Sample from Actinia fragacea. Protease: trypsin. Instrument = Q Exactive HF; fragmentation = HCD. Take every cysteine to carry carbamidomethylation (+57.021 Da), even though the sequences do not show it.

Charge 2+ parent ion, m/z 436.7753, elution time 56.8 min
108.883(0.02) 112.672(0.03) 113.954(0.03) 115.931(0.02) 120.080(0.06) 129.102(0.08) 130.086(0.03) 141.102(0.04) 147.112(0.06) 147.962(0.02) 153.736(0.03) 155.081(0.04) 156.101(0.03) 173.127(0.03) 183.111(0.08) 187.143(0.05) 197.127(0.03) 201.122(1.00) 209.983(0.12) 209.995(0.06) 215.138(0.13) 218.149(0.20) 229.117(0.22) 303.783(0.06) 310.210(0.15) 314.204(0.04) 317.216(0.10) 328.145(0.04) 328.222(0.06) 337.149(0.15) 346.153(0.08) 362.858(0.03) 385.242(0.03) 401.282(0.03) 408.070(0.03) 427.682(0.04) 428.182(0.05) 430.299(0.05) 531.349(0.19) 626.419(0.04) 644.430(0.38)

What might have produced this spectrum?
{"DLLTLVAK": 0.99}

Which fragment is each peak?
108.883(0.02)[n/a] 112.672(0.03)[n/a] 113.954(0.03)[n/a] 115.931(0.02)[n/a] 120.080(0.06)[n/a] 129.102(0.08)[y1-H2O] 130.086(0.03)[y1-NH3] 141.102(0.04)[n/a] 147.112(0.06)[y1] 147.962(0.02)[n/a] 153.736(0.03)[n/a] 155.081(0.04)[n/a] 156.101(0.03)[n/a] 173.127(0.03)[n/a] 183.111(0.08)[n/a] 187.143(0.05)[int(LT-CO)] 197.127(0.03)[int(LT-H2O)] 201.122(1.00)[a2] 209.983(0.12)[n/a] 209.995(0.06)[n/a] 215.138(0.13)[int(LT)] 218.149(0.20)[y2] 229.117(0.22)[b2] 303.783(0.06)[n/a] 310.210(0.15)[int(LLT-H2O)] 314.204(0.04)[a3] 317.216(0.10)[y3] 328.145(0.04)[n/a] 328.222(0.06)[int(LLT)] 337.149(0.15)[n/a] 346.153(0.08)[n/a] 362.858(0.03)[n/a] 385.242(0.03)[int(TLVA)] 401.282(0.03)[n/a] 408.070(0.03)[n/a] 427.682(0.04)[n/a] 428.182(0.05)[n/a] 430.299(0.05)[y4] 531.349(0.19)[y5] 626.419(0.04)[y6-H2O] 644.430(0.38)[y6]

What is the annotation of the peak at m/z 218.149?
At m/z 218.149 the ion is y2, which denotes the last 2 residues (AK), charge 1+.

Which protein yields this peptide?
Xanthine dehydrogenase/oxidase-like (LOC116298401, A0A6P8ICI0, Actinia tenebrosa), residues 259 to 266.

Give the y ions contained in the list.
y1, y2, y3, y4, y5 and y6.

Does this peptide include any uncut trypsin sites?
No.